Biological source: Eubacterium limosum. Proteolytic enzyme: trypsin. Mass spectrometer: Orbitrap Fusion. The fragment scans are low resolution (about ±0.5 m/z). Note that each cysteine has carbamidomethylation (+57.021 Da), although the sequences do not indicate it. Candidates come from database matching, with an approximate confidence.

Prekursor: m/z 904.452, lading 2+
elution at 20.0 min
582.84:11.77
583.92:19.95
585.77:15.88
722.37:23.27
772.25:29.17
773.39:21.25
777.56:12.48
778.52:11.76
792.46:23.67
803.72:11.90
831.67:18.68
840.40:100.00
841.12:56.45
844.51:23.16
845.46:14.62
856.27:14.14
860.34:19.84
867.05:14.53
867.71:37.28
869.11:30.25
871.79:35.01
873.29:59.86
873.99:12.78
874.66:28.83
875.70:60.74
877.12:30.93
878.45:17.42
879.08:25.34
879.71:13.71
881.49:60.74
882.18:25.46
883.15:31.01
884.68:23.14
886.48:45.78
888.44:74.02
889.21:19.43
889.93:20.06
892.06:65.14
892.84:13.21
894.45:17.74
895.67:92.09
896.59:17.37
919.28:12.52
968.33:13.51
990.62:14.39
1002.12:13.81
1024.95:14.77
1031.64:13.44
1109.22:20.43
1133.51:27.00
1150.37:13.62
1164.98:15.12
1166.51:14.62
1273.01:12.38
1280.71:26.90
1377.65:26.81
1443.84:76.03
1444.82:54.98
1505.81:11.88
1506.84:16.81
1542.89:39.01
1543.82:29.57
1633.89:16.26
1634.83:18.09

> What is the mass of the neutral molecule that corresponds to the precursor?
From (m/z − 1.00728) × 2 we get 1806.889 Da.

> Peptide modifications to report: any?
No, none to report.

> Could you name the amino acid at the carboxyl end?
The residue is arginine (R).

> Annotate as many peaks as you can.
777.56 (y6+); 1133.51 (y9+ +NEL); 1280.71 (y10+ +F); 1443.84 (y11+ +Y); 722.37 (y11++); 1542.89 (y12+ +V); 840.40 (y13++ +H); 1031.64 (b8+); 1505.81 (b12+); 1633.89 (b13+ +K); 772.25 (y12++ or b6-NH3+); 895.67 (parent-H2O++); 1444.82 (y11+ isotope); 1543.82 (y12+ isotope); 1634.83 (b13+ isotope)

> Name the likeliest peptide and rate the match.
  KHVYFNELSEEEKR (firm)

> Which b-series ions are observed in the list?
b8, b12 and b13.

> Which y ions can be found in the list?
y6, y9, y10, y11, y12 and y13.